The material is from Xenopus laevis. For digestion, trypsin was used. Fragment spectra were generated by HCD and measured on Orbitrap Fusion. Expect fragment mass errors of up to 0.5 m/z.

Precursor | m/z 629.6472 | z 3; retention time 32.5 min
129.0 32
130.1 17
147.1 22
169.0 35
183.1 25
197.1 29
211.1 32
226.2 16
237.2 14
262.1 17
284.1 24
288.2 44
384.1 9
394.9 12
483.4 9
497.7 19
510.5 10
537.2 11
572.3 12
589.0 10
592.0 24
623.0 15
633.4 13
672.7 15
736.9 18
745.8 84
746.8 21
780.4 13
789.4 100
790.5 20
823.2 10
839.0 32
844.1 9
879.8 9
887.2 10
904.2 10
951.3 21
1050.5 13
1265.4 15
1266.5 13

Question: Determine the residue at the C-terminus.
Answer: Lysine [K].

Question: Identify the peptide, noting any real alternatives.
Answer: LPVSPQNTVSVRCDEDK
Assignment confidence: confident, 99%
Could also be: nothing close

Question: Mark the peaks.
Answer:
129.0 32 y1-H2O
130.1 17 n/a
147.1 22 y1
169.0 35 n/a
183.1 25 a2
197.1 29 n/a
211.1 32 b2
226.2 16 n/a
237.2 14 n/a
262.1 17 y2
284.1 24 n/a
288.2 44 n/a
384.1 9 n/a
394.9 12 n/a
483.4 9 n/a
497.7 19 y13+++
510.5 10 n/a
537.2 11 n/a
572.3 12 n/a
589.0 10 n/a
592.0 24 y16+++ or y5-NH3
623.0 15 n/a
633.4 13 y11++
672.7 15 n/a
736.9 18 y13-H2O++
745.8 84 y13++
746.8 21 n/a
780.4 13 y14-H2O++
789.4 100 y14++
790.5 20 n/a
823.2 10 n/a
839.0 32 y15++
844.1 9 n/a
879.8 9 n/a
887.2 10 y16++
904.2 10 n/a
951.3 21 y8
1050.5 13 y9
1265.4 15 y11
1266.5 13 y11 isotope

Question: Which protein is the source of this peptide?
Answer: Zona pellucida sperm-binding protein 3 (zp3.S, Q91728), residues 63 to 79 (shared; other genes: 1).